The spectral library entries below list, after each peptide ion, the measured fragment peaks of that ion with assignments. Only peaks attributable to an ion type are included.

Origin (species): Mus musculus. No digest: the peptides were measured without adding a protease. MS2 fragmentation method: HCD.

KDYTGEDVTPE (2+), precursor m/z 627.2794
136.076: 8 = Imm-Y
148.061: 3 = y1
226.119: 3 = b2-18
227.103: 5 = b2-17
244.130: 6 = b2
245.114: 100 = y2
346.161: 5 = y3
809.333: 3 = b7
908.401: 3 = b8
991.439: 4 = b9-18
1009.449: 8 = b9
Certainty: near certain

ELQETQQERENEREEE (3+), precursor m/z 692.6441
101.072: 44 = Imm-Q
102.056: 16 = a1
130.050: 8 = y1-18
148.061: 14 = y1
215.139: 76 = a2
225.124: 32 = b2-18
230.114: 10 = TQ internal
242.150: 11 = LQ internal
243.134: 15 = b2
258.109: 15 = QE internal
259.092: 8 = y2-18
353.182: 43 = b3-18
545.742: 12 = y8^2
610.263: 15 = y9^2
674.293: 29 = y10^2
729.810: 9 = y11-17^2
738.322: 36 = y11^2
788.846: 100 = y12^2
844.361: 20 = y13-18^2
853.367: 89 = y13^2
908.884: 34 = y14-17^2
917.396: 69 = y14^2
Certainty: near certain

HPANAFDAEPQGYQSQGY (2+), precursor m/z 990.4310
101.072: 17 = Imm-Q
102.055: 11 = Imm-E
136.076: 26 = Imm-Y
182.081: 11 = y1
216.098: 40 = QS internal
226.119: 25 = PQ internal
235.119: 30 = b2
283.140: 13 = PAN internal
349.151: 20 = y3-18
367.162: 11 = y3
437.167: 9 = y4-17
454.193: 15 = y4
564.242: 15 = y5-18
574.262: 19 = PQGYQ internal
582.253: 10 = y5
618.276: 9 = b12^2
753.331: 9 = b7
824.369: 13 = b8
935.401: 27 = b9-18
953.412: 100 = b9
1027.448: 56 = y9
1178.523: 18 = b11
1235.547: 10 = b12
1398.610: 22 = b13
1526.668: 18 = b14
Certainty: near certain